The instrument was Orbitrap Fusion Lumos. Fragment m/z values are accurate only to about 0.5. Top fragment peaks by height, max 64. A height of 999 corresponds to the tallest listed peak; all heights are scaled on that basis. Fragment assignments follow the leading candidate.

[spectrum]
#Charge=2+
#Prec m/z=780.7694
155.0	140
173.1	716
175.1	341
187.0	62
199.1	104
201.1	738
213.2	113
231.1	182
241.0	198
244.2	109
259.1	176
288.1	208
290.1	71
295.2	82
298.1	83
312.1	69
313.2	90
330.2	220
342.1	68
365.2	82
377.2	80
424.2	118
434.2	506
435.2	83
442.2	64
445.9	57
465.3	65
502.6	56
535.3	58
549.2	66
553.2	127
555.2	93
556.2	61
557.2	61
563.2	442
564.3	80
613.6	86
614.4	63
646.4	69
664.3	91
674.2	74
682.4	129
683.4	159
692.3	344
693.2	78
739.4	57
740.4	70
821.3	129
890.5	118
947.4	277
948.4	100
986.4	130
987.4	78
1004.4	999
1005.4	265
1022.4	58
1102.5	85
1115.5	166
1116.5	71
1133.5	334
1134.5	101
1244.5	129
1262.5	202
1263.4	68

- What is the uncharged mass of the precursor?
  A neutral mass of 1559.524 Da follows from (m/z − 1.00728) × 2.

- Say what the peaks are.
  m/z 175.1: y1 +R
m/z 290.1: y2 +D
m/z 377.2: y3 +S
m/z 434.2: y4 +G
m/z 563.2: y5 +E
m/z 692.3: y6 +E
m/z 821.3: y7 +E
m/z 1102.5: y10 +GGS(+79.97)
m/z 201.1: b2 +AE
m/z 330.2: b3 +E
m/z 740.4: b7
m/z 674.2: y6-H2O
m/z 890.5: y8-H3PO4
m/z 445.9: y8-H3PO4^2+
m/z 947.4: y9-H3PO4
m/z 1004.4: y10-H3PO4
m/z 1133.5: y11-H3PO4
m/z 1262.5: y12-H3PO4
m/z 312.1: b3-H2O
m/z 442.2: b4-NH3
m/z 555.2: b6-H2O
m/z 173.1: a2
m/z 435.2: y4 isotope
m/z 564.3: y5 isotope
m/z 693.2: y6 isotope
m/z 948.4: y9-H3PO4 isotope
m/z 1005.4: y10-H3PO4 isotope
m/z 1134.5: y11-H3PO4 isotope
m/z 1263.4: y12-H3PO4 isotope

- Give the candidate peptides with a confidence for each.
  AEEEGGS(+79.97)EEEGSDR
Estimated confidence: 0.99

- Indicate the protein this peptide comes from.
  Neurofilament medium polypeptide (Nefm, P08553), residues 709 to 722.